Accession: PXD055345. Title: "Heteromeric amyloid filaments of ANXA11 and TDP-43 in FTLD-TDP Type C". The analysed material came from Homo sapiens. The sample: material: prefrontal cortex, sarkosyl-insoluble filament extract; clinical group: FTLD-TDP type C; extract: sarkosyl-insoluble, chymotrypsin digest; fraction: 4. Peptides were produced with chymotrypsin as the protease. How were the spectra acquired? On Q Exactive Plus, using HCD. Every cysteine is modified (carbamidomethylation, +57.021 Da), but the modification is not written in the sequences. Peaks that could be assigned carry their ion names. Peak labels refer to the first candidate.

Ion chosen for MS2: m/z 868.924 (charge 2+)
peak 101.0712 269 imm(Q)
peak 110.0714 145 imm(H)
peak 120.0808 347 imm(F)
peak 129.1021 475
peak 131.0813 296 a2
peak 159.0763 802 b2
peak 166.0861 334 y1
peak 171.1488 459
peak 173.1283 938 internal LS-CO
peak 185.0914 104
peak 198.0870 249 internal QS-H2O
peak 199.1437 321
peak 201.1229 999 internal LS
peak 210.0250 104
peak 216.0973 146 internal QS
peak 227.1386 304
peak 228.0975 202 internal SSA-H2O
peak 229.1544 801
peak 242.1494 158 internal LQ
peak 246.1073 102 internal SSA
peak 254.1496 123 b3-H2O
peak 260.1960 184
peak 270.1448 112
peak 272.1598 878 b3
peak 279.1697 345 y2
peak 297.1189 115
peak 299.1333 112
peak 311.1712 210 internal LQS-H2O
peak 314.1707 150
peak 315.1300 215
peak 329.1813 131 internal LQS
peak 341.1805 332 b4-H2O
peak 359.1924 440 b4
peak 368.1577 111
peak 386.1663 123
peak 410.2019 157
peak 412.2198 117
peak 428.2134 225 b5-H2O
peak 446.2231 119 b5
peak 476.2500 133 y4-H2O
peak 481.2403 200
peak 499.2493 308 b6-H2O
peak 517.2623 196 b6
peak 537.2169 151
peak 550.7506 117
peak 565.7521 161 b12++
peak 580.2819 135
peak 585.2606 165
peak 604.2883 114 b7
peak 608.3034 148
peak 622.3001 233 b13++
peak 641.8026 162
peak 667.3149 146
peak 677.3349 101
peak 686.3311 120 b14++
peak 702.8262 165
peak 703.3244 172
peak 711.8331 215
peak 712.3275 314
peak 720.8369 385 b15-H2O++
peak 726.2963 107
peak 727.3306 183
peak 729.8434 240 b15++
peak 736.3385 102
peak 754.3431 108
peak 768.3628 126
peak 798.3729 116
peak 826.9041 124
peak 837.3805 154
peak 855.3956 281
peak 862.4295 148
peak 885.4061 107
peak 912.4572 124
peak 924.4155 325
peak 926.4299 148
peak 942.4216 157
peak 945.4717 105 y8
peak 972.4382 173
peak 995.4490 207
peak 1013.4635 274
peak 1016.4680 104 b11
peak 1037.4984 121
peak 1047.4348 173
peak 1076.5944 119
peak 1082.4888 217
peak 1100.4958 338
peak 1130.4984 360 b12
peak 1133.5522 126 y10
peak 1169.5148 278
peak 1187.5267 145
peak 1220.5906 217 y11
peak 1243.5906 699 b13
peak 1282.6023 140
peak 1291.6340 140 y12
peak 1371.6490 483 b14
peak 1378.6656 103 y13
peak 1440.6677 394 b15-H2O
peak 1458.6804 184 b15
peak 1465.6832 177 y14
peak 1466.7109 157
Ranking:
1. SALSSASTSSHNLQSIF, almost certain, 99%
Chemical formula: C73H117N21O28
Calculated mass: 1735.8377 Da
Share of listed intensity explained: 54%
Cleavages seen: 13 of 16
Species: Homo sapiens
Observed mass: 1735.833 Da
Order not fixed by the main ion series: S1-A2, T8-S9, S10-H11